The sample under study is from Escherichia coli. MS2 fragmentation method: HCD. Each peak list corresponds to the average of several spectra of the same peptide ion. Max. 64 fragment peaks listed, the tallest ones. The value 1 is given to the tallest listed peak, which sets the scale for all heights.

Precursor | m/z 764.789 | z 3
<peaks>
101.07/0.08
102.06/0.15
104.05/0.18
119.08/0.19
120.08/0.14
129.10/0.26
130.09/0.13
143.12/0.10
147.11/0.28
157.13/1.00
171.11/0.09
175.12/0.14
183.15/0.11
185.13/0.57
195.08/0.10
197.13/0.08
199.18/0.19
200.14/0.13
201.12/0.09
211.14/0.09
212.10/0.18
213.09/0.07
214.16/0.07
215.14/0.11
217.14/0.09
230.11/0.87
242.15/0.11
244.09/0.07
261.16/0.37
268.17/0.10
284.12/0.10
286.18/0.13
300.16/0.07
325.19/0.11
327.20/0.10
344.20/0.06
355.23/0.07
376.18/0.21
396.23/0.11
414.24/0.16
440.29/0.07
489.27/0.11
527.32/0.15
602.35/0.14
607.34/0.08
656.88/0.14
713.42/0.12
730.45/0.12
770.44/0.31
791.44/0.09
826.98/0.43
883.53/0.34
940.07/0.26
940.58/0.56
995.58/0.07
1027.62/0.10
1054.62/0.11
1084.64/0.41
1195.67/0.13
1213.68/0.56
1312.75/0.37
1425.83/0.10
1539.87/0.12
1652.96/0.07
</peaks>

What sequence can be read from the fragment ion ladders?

With m/z 764.789 and charge 3+, the precursor has a neutral mass of 2291.345 Da.

y ions read from the C-terminal end; the starting point is water plus a proton (19.018):
y1 147.11: +128.09 = K
y? 261.16: +114.05 = a mass that would fit N, or G + G
y? 376.18: +115.02 = D
y? 489.27: +113.09 = L/I
y? 602.35: +113.08 = L/I
y? 730.45: +128.10 = K
y? 940.58: +210.13 = a gap (could be L/I + P, in either order)
y? 1027.62: +87.04 = S
y? 1084.64: +57.02 = G
y? 1213.68: +129.04 = E
y? 1312.75: +99.07 = V
y? 1425.83: +113.08 = L/I
y? 1539.87: +114.04 = N
y? 1652.96: +113.09 = L/I
From the final y ion to the whole peptide (MH+): 639.39 = a gap of unknown composition

b series from the N-terminal end, starting value H+ (1.007):
b2 185.13: +184.12 = a gap (could be A + L/I, in either order)
b3 286.18: +101.05 = T
b4 414.24: +128.06 = Q
b5 527.32: +113.08 = L/I

Joining the ladders at b 527.32 and y 1652.96: 113.08 = L/I

From these steps alone: [gap 184.12]TQLLLNLVEGS[gap 210.13]KLLD[gap 114.05]K. Each L may be isoleucine.

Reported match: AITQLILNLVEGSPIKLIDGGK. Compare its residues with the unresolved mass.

184.12 Da is AI, whose residues add up to 184.121.
210.13 Da is PI, whose residues add up to 210.137.
114.05 Da is GG, whose residues add up to 114.043.
The whole peptide comes to 2291.346 Da, against 2291.345 measured.

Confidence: almost certain
Annotated peaks: [(101.07, "immonium Q"), (102.06, "immonium E"), (129.10, "y1-H2O"), (130.09, "y1-NH3"), (147.11, "y1"), (157.13, "a2"), (183.15, "PI-CO internal"), (185.13, "b2"), (197.13, "IT-H2O internal"), (211.14, "PI internal"), (212.10, "TQ-H2O internal"), (214.16, "QL-CO internal"), (215.14, "IT internal"), (230.11, "TQ internal"), (242.15, "QL internal"), (261.16, "y3"), (268.17, "b3-H2O"), (286.18, "b3"), (327.20, "NLV internal"), (355.23, "QLI internal"), (376.18, "y4"), (396.23, "b4-H2O"), (414.24, "b4"), (440.29, "LNLV internal"), (489.27, "y5"), (527.32, "b5"), (602.35, "y6"), (607.34, "y12++"), (656.88, "y13++"), (713.42, "y14++"), (730.45, "y7"), (770.44, "y15++"), (826.98, "y16++"), (883.53, "y17++"), (940.07, "y18++"), (940.58, "y9"), (995.58, "y19-NH3++"), (1027.62, "y10"), (1054.62, "y20++"), (1084.64, "y11"), (1195.67, "y12-H2O"), (1213.68, "y12"), (1312.75, "y13"), (1425.83, "y14"), (1539.87, "y15"), (1652.96, "y16")]